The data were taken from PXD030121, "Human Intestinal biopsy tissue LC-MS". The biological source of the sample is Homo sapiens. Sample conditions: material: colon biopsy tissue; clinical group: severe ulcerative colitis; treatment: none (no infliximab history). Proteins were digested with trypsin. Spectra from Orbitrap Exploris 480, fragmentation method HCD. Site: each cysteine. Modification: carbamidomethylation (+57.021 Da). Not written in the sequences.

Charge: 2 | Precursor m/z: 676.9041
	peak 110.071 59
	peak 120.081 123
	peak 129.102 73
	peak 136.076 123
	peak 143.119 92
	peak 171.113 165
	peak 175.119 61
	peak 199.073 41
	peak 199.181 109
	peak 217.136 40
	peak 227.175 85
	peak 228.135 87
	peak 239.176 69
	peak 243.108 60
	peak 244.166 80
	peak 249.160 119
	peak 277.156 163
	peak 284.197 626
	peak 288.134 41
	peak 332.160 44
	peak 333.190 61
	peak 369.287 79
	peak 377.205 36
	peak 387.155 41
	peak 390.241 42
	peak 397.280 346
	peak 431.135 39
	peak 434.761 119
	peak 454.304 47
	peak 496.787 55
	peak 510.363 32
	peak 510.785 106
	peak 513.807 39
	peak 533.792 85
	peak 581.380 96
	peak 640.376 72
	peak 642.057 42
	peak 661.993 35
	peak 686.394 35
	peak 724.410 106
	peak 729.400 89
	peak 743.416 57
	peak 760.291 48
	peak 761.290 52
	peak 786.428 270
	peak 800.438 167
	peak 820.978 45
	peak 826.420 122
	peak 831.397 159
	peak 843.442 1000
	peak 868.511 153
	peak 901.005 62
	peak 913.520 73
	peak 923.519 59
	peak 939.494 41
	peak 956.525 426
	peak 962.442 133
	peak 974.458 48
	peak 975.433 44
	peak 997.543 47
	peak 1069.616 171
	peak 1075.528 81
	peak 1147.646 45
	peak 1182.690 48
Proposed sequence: AVILIGGPQK(+43.01)GTR (prob. 0.90)
Theoretical neutral mass: 1351.7936 Da
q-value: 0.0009
Measured neutral mass: 1351.794 Da
Order taken from the database: A1-V2, P8-K10, G11-T12
Interpreted peaks:
175.119 y1 +R
333.190 y3 +GT
729.400 y6 +PQK(+43.01)
786.428 y7 +G
843.442 y8 +G
956.525 y9 +I
1069.616 y10 +L
1182.690 y11 +I
171.113 b2 +AV
284.197 b3 +I
397.280 b4 +L
510.363 b5 +I
826.420 y8-NH3
939.494 y9-NH3
143.119 a2
369.287 a4
199.181 int. IL-CO
227.175 int. IL
228.135 int. IGG